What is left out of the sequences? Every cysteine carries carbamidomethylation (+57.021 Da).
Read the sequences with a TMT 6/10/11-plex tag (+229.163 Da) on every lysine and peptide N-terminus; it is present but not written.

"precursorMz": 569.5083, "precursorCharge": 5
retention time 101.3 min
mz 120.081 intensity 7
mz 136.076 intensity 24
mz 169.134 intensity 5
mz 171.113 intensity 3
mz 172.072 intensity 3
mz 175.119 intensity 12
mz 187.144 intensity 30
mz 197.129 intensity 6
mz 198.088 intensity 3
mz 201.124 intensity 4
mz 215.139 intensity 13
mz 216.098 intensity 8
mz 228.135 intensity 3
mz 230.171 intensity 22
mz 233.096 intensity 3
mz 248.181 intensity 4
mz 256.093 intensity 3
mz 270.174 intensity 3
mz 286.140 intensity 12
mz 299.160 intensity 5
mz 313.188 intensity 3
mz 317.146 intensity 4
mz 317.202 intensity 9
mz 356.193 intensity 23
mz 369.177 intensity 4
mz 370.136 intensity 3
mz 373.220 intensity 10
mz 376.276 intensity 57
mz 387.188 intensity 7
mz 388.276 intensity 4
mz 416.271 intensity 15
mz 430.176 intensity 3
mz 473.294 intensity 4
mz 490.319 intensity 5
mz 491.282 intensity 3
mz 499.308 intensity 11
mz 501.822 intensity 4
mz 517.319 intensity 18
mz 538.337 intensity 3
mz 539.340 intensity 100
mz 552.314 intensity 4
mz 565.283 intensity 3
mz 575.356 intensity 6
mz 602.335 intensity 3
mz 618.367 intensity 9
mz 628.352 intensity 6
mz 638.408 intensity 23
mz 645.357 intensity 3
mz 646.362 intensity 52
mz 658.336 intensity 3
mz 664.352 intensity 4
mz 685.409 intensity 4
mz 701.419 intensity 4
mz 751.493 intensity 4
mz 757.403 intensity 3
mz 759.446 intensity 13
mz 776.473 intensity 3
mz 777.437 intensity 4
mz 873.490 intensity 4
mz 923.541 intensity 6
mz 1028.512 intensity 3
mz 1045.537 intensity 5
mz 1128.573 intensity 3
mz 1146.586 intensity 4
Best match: SVTELNGDTITNTMTLGDIVYK [near certain, 99%]
PTMs: only the fixed ones
Formula: C118[13C]8H209N27[15N]2O42S
Precursor error: +0.4 ppm
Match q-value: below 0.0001
Precursor neutral mass: 2842.505 Da
Residues the ladder does not order: G7-D8, I10-L16, G17-D18
Interpreted peaks:
136.076 → immonium Y
171.113 → internal LG
172.072 → internal NG
187.144 → internal TI-CO
197.129 → internal TI-H2O
198.088 → internal TN-H2O
201.124 → internal VT
215.139 → internal TI
216.098 → internal TN
228.135 → internal LN
230.171 → intact tag
233.096 → internal TM
270.174 → y2(2+)
286.140 → internal LGD
317.146 → internal TNT
317.202 → b1
376.276 → y1
387.188 → internal GDTI
388.276 → a2
416.271 → b2
499.308 → b3-H2O
517.319 → b3
539.340 → y2
618.367 → a4
628.352 → b4-H2O
638.408 → y3
646.362 → b4
751.493 → y4
759.446 → b5
873.490 → b6
923.541 → y6
1028.512 → b8-NH3
1045.537 → b8
1128.573 → b9-H2O
1146.586 → b9

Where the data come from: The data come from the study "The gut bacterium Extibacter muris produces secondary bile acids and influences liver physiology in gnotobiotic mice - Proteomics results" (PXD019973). Sample organism: Mus musculus. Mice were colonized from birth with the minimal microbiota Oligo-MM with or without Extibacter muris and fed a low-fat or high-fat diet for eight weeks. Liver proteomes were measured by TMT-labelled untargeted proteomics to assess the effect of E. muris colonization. Conditions of this sample: material: liver. The digest was prepared with trypsin. MS used: Q Exactive HF.